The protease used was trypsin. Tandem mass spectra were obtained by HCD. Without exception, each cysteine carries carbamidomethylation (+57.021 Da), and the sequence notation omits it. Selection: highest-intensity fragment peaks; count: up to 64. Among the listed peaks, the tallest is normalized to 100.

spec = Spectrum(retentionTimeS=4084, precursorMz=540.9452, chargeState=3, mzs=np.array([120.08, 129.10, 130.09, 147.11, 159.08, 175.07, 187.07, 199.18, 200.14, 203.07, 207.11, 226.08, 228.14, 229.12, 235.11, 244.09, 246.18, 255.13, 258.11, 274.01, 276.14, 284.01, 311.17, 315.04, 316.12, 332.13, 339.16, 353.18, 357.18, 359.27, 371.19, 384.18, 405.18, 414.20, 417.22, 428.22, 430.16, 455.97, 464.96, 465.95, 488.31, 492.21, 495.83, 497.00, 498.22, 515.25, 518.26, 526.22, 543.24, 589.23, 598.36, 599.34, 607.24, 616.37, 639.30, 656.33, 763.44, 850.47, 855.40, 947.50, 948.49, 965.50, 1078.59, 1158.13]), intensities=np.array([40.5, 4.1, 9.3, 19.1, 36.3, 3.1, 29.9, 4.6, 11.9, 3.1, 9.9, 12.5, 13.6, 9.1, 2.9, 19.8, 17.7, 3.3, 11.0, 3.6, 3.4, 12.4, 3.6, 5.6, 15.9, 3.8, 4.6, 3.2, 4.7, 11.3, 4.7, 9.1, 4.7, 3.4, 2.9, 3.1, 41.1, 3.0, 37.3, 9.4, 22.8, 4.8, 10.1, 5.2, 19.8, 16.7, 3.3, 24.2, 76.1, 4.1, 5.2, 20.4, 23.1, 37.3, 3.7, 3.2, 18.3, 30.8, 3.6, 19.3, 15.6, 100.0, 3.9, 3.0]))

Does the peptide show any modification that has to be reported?
None to report.

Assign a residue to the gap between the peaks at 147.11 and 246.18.
The difference is 99.07, which corresponds to valine (V), residue mass 99.07.

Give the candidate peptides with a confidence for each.
DAENLIDSFQEIVK
Confidence: 99%
Competing matches: none in contention

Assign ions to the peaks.
120.08 is imm. F, 129.10 is y1-H2O+, 130.09 is y1-NH3+, 147.11 is y1+, 159.08 is a2+, 175.07 is internal DS-CO, 187.07 is b2+, 200.14 is internal NL-CO, 203.07 is internal DS, 207.11 is internal SF-CO, 226.08 is internal EN-H2O, 228.14 is internal NL, 229.12 is internal ID, 235.11 is internal SF, 244.09 is internal EN, 246.18 is y2+, 258.11 is internal QE, 316.12 is b3+, 353.18 is internal QEI-H2O, 357.18 is internal ENL, 359.27 is y3+, 371.19 is internal QEI, 405.18 is internal FQE, 428.22 is internal AENL, 430.16 is b4+, 488.31 is y4+, 492.21 is internal SFQE, 515.25 is a5+, 518.26 is internal FQEI, 526.22 is b5-NH3+, 543.24 is b5+, 598.36 is y5-H2O+, 599.34 is y5-NH3+, 616.37 is y5+, 639.30 is b6-NH3+, 656.33 is b6+, 763.44 is y6+, 850.47 is y7+, 947.50 is y8-H2O+, 965.50 is y8+

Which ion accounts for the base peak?
That peak, m/z 965.50, is y8+: the last 8 residues (DSFQEIVK), charge 1+.

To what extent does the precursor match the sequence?
Calculated m/z 540.9420 implies an error of +5.9 ppm.

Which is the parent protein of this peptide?
Progonadoliberin-1 (GNRH1, P01148), residues 37 to 50.